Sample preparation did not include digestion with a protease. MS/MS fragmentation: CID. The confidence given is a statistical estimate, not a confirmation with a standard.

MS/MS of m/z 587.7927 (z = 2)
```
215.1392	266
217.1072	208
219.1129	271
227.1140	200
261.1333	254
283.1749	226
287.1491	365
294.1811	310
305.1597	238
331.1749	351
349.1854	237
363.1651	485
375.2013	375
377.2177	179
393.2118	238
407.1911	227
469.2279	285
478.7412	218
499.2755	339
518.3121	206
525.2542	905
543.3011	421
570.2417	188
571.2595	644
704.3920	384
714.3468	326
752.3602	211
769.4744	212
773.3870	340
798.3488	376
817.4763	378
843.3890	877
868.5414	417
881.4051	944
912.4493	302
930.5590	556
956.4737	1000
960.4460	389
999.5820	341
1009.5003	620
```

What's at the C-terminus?
Residue: phenylalanine (F).

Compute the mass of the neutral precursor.
Subtract 1.00728 from the m/z and multiply the result by 2: 1173.571 Da.

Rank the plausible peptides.
FAIEQYEKF
Confidence: 99%

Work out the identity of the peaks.
294.1811 [y2]; 714.3468 [y5]; 843.3890 [y6]; 956.4737 [y7]; 478.7412 [y7++]; 219.1129 [b2]; 752.3602 [b6]; 881.4051 [b7]; 1009.5003 [b8]

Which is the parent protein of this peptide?
Fanconi anemia group I protein (FANCI, Q9NVI1), residues 1255 to 1263.